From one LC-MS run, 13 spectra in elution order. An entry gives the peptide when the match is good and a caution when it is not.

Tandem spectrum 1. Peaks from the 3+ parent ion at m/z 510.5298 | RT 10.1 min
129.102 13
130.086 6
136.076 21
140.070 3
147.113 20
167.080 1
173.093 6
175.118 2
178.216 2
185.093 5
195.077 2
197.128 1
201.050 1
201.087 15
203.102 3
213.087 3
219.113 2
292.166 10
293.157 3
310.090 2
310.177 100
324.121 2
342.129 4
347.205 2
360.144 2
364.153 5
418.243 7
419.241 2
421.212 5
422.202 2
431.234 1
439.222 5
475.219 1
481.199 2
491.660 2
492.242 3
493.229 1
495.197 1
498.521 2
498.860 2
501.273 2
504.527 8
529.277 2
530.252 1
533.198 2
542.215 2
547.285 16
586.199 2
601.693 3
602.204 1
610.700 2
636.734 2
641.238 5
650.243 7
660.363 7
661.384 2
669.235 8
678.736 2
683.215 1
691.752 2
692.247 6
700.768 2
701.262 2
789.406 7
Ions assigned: 147.113 = y1 +K; 310.177 = y2 +Y; 650.243 = y11(2+); 700.768 = y12(2+) +T; 129.102 = y1-H2O; 130.086 = y1-NH3; 292.166 = y2-H2O; 533.198 = y9-H2O(2+); 641.238 = y11-H2O(2+); 691.752 = y12-H2O(2+); 692.247 = y12-NH3(2+); 213.087 = b2-H2O; 203.102 = a2; 504.527 = precursor-H2O(3+); 136.076 = immonium Y
Best match: ETSENESANYGYK, carrying a calcium ion in place of two protons (+37.947 Da) at an undetermined site - 0.90

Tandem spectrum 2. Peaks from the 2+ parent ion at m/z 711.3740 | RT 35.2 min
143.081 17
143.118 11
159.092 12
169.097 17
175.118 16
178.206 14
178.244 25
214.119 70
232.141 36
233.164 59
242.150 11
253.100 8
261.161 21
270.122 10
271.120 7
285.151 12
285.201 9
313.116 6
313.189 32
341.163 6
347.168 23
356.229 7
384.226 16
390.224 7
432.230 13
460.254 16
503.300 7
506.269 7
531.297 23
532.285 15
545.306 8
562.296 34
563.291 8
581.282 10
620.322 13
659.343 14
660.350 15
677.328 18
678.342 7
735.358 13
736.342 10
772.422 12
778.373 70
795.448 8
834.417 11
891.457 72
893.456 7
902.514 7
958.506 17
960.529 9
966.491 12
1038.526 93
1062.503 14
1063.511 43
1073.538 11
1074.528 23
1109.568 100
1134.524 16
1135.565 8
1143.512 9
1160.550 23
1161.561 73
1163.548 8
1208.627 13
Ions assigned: 175.118 = y1 +R; 562.296 = y5; 677.328 = y6 +N(+0.98); 778.373 = y7 +T; 891.457 = y8 +I; 1038.526 = y9 +F; 1109.568 = y10 +A; 1208.627 = y11 +V; 143.081 = b2 +AA; 214.119 = b3 +A; 313.189 = b4 +V; 384.226 = b5 +A; 531.297 = b6 +F; 356.229 = a5; 503.300 = a6; 233.164 = internal FI-CO; 242.150 = internal AAV; 261.161 = internal FI
Best match: AAAVAFITN(+0.98)TASQR - 0.95

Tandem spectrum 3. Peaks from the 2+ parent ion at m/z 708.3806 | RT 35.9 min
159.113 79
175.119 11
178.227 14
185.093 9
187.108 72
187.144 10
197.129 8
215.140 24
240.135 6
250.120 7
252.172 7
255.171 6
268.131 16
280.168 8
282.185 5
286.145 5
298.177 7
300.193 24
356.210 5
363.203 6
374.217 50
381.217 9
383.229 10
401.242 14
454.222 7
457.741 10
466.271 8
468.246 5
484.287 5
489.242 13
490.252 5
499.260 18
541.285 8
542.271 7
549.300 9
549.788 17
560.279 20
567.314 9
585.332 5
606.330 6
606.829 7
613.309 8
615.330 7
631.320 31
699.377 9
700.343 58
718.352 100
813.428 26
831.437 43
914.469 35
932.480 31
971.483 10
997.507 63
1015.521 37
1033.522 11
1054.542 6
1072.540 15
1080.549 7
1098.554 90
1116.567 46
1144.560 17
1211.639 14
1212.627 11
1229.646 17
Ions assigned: 175.119 = y1 +R; 374.217 = y4 +AAG; 489.242 = y5 +D; 560.279 = y6 +A; 631.320 = y7 +A; 718.352 = y8 +S; 831.437 = y9 +I; 914.469 = y10 +T(-18.01); 457.741 = y10(2+); 1015.521 = y11 +T; 1116.567 = y12 +T; 1229.646 = y13 +I; 615.330 = y13(2+); 187.108 = b2 +SV; 300.193 = b3 +I; 401.242 = b4 +T; 585.332 = b6 +TT(-18.01); 542.271 = y6-H2O; 613.309 = y7-H2O; 700.343 = y8-H2O; 813.428 = y9-H2O; 997.507 = y11-H2O; 499.260 = y11-H2O(2+); 1098.554 = y12-H2O; 549.788 = y12-H2O(2+); 1211.639 = y13-H2O; 1212.627 = y13-NH3; 606.330 = y13-H2O(2+); 282.185 = b3-H2O; 383.229 = b4-H2O; 567.314 = b6-H2O; 159.113 = a2; 699.377 = precursor-H2O(2+); 185.093 = internal TT(-18.01); 187.144 = internal IT-CO; 197.129 = internal T(-18.01)I; 215.140 = internal IT; 280.168 = internal TT(-18.01)I-H2O; 298.177 = internal TT(-18.01)I; 606.829 = y13-H2O(2+) iso1
Best match: SVITTT(-18.01)ISAADAAGR - 0.45; or SVITT(-18.01)TISAADAAGR - 0.45
Same sequence; the site is what is uncertain.

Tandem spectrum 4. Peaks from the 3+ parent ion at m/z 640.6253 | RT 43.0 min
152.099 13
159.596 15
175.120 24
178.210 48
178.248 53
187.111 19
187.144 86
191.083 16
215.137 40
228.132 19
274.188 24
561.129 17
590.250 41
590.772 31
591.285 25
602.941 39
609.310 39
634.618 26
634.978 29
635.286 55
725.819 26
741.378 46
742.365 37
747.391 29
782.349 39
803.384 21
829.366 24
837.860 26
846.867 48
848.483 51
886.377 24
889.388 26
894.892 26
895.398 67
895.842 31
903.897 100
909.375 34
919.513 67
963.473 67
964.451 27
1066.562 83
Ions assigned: 175.120 = y1 +R; 741.378 = y6; 725.819 = y13(2+); 782.349 = y14(2+) +L; 846.867 = y15(2+) +E; 903.897 = y16(2+) +N; 228.132 = b2 +IN; 837.860 = y15-H2O(2+); 894.892 = y16-H2O(2+); 895.398 = y16-NH3(2+); 634.618 = precursor-H2O(3+)
Best match: INELSGNIQGDFGQSFR, carrying a calcium ion in place of two protons (+37.947 Da) at an undetermined site - 0.40

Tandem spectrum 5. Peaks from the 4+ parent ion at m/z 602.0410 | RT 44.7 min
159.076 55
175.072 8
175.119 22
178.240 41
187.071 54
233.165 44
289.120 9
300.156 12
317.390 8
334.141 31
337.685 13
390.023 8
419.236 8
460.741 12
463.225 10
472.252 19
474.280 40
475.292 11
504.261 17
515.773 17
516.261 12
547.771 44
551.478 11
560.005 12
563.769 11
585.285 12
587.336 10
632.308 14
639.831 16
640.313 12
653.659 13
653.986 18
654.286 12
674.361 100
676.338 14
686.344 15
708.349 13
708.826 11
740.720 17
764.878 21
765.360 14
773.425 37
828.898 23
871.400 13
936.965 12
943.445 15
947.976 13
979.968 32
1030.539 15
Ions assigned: 175.119 = y1 +R; 474.280 = y4 +GNK; 674.361 = y6 +AE; 337.685 = y6(2+); 773.425 = y7 +V; 460.741 = y8(2+) +M(+15.99); 547.771 = y10(2+) +SS; 639.831 = y12(2+) +AL; 764.878 = y14(2+) +LD(+21.98); 828.898 = y15(2+) +Q; 979.968 = y18(2+) +SNT; 187.071 = b2 +GE; 334.141 = b3 +F; 515.773 = y10-CH4SO(2+); 159.076 = a2; 175.072 = internal SS; 300.156 = internal VAE
Best match: GEFLSNTQLDALSSM(+15.99)VAEGNKR and a sodium ion in place of a proton (+21.982 Da), position not fixed by the fragments - 0.90

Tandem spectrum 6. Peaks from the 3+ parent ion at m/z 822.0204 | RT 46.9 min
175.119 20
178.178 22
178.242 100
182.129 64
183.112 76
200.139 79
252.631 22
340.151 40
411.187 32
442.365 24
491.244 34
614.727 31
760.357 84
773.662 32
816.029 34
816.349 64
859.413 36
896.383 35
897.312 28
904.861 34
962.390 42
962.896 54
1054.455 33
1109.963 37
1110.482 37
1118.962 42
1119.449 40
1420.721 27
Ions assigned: 491.244 = y4; 760.357 = y7 +GPD; 859.413 = y8 +V; 904.861 = y15(2+); 962.390 = y16(2+) +D; 1054.455 = y18(2+) +AI; 1118.962 = y19(2+) +E; 1109.963 = y19-H2O(2+); 340.151 = b3-NH3; 411.187 = b4-NH3; 200.139 = a2; 816.029 = precursor-H2O(3+); 816.349 = precursor-NH3(3+); 962.896 = y16(2+) iso1
Best match: QVEAIDYEEEFVDVGPDSQEK with a potassium ion in place of a proton (+37.956 Da) (unlocalised) - 0.40

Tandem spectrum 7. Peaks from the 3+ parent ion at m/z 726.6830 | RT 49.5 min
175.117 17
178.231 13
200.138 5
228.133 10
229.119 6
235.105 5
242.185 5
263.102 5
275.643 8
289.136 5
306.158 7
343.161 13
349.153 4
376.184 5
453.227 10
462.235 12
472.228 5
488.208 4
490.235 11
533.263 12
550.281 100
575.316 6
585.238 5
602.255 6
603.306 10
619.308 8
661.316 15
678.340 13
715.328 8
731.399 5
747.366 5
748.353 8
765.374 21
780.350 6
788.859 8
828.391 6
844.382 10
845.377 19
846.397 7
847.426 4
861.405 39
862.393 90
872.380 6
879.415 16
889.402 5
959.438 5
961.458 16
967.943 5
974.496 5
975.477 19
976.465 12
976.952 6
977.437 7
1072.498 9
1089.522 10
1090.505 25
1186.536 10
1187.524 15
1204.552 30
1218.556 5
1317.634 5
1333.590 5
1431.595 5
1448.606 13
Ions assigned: 175.117 = y1 +R; 306.158 = y2 +M; 453.227 = y3 +F; 550.281 = y4 +P; 275.643 = y4(2+); 678.340 = y5 +Q; 747.366 = y6 +S(-18.01); 861.405 = y7 +N; 974.496 = y8 +I; 228.133 = b3 +GGL; 343.161 = b4 +D; 490.235 = b5 +F; 603.306 = b6 +L; 731.399 = b7 +K; 961.458 = b9 +DD; 1090.505 = b10 +E; 1204.552 = b11 +N; 1317.634 = b12 +I; 289.136 = y2-NH3; 533.263 = y4-NH3; 661.316 = y5-NH3; 844.382 = y7-NH3; 472.228 = b5-H2O; 1072.498 = b10-H2O; 1186.536 = b11-H2O; 1187.524 = b11-NH3; 200.138 = a3; 462.235 = a5; 575.316 = a6; 1089.522 = precursor(2+); 229.119 = internal LD; 242.185 = internal LK; 263.102 = internal DF; 376.184 = internal LDF
Best match: GGLDFLKDDENINS(-18.01)QPFMR - 0.70

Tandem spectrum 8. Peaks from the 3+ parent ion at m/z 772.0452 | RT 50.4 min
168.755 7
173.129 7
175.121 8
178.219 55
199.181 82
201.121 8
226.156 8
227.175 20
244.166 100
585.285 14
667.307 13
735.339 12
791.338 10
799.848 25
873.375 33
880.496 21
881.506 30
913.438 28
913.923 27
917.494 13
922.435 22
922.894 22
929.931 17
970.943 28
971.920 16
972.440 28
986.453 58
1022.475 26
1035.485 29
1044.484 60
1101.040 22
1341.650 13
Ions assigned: 244.166 = y2 +PK; 735.339 = y15(2+); 913.438 = y18(2+) +NLE; 970.943 = y19(2+) +D; 1044.484 = y20(2+) +F; 1101.040 = y21(2+) +I; 227.175 = b2 +II; 226.156 = y2-H2O; 791.338 = y16-NH3(2+); 1035.485 = y20-H2O(2+); 199.181 = a2
Best match: IIFDNLEASGVVATASSEEVPK plus a calcium ion in place of two protons (+37.947 Da), site not determined - 0.40

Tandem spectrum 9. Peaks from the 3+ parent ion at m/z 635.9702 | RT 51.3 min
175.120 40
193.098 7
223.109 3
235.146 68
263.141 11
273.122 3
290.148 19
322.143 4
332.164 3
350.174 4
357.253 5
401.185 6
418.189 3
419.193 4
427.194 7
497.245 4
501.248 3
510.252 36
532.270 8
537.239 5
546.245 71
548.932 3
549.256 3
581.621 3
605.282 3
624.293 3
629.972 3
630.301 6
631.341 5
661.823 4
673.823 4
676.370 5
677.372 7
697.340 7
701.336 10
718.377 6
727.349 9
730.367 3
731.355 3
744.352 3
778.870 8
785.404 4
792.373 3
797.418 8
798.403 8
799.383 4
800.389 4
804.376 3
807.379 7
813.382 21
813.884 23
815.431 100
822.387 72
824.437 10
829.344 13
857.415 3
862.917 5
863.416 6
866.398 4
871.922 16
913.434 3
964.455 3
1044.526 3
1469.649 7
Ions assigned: 175.120 = y1 +R; 290.148 = y2 +D; 419.193 = y3 +E; 532.270 = y4 +L; 631.341 = y5 +V; 718.377 = y6 +S; 815.431 = y7 +P; 605.282 = y11(2+); 661.823 = y12(2+) +L; 697.340 = y13(2+) +A; 778.870 = y14(2+) +Y; 822.387 = y15(2+) +S; 871.922 = y16(2+) +V; 581.621 = y16(3+); 263.141 = b2 +YV; 350.174 = b3 +S; 273.122 = y2-NH3; 401.185 = y3-H2O; 797.418 = y7-H2O; 798.403 = y7-NH3; 813.382 = y15-H2O(2+); 813.884 = y15-NH3(2+); 862.917 = y16-H2O(2+); 863.416 = y16-NH3(2+); 332.164 = b3-H2O; 235.146 = a2; 629.972 = precursor-H2O(3+); 630.301 = precursor-NH3(3+); 322.143 = internal SYA
Best match: YVSYALLAGDPSVLEDR plus a calcium ion in place of two protons (+37.947 Da), site not determined - 0.90

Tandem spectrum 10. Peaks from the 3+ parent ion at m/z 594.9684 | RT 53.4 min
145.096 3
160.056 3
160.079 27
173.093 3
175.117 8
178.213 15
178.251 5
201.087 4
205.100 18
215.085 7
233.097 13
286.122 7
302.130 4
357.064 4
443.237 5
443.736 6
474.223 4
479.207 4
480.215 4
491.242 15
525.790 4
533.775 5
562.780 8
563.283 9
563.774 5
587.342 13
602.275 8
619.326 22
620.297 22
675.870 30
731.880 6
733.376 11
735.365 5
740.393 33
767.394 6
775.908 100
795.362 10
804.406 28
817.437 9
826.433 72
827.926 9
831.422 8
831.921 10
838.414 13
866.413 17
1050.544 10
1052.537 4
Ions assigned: no ion series assigned
Best match: no peptide assigned

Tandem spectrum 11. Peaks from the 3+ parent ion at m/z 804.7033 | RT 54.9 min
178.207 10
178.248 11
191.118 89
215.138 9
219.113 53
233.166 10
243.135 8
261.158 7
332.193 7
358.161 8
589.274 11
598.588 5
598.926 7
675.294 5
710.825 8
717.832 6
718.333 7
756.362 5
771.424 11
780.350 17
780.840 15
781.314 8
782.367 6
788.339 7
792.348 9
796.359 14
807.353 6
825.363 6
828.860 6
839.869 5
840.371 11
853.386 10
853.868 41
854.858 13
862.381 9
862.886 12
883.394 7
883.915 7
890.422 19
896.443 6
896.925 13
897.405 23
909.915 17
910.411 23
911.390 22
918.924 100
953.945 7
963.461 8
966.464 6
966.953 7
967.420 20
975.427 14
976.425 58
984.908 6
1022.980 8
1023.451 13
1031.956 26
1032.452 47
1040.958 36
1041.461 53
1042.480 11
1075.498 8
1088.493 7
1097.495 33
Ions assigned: no ion series assigned
Best match: unassigned

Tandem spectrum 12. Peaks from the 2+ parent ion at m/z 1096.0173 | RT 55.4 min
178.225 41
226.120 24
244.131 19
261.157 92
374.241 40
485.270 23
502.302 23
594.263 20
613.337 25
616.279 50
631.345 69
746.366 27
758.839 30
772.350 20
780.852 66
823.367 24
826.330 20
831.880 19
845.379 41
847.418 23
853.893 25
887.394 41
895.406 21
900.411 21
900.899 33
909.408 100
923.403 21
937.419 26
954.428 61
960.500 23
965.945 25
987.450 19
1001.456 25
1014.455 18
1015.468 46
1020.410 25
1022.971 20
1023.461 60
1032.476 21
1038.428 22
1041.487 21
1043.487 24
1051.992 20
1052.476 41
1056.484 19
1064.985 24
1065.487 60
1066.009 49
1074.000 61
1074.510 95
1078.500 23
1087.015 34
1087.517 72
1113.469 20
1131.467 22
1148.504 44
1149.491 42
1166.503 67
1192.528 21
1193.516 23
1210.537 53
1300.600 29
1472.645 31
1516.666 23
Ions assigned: 261.157 = y2 +NK; 374.241 = y3 +I; 502.302 = y4 +Q; 631.345 = y5 +E; 746.366 = y6 +D; 847.418 = y7 +T; 960.500 = y8 +L; 1113.469 = y9 +D(+37.95); 1210.537 = y10 +P; 244.131 = y2-NH3; 485.270 = y4-NH3; 613.337 = y5-H2O; 1192.528 = y10-H2O; 1193.516 = y10-NH3; 923.403 = y16-NH3(2+); 987.450 = y17-NH3(2+); 1087.015 = precursor-H2O(2+); 1087.517 = precursor-NH3(2+)
Best match: VTQGTFSFLPDLTDEQINK and a calcium ion in place of two protons (+37.947 Da), position not fixed by the fragments - 0.90

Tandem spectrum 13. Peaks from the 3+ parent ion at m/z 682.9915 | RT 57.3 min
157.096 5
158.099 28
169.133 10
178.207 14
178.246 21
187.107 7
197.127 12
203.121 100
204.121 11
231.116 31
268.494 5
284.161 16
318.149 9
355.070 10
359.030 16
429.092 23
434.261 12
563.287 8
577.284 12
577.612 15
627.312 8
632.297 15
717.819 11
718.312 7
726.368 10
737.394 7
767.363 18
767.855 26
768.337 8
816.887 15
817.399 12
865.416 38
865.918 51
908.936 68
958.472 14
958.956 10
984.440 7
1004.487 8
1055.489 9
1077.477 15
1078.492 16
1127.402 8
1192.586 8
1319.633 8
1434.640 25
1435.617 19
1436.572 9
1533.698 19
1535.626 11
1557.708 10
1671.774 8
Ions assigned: 434.261 = y4; 726.368 = y6 +YE; 984.440 = y8 +EE; 1055.489 = y9 +A; 1434.640 = y12 +D(+21.98)EI; 717.819 = y12(2+); 1533.698 = y13 +V; 767.363 = y13(2+); 816.887 = y14(2+) +V; 865.416 = y15(2+) +P; 908.936 = y16(2+) +S; 958.472 = y17(2+) +V; 231.116 = b2 +MV; 318.149 = b3 +S; 203.121 = a2; 187.107 = internal VS; 284.161 = internal VSP; 865.918 = y15(2+) iso1
Best match: MVSPVVDEIAEEYESSIK and a sodium ion in place of a proton (+21.982 Da), position not fixed by the fragments - 0.90

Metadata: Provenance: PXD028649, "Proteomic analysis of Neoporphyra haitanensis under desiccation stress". The sample was obtained from Pyropia haitanensis. Sample details: material: thalli; treatment: hydrated (control). The sample was digested using trypsin. Data were collected with HCD fragmentation on Orbitrap Fusion Lumos.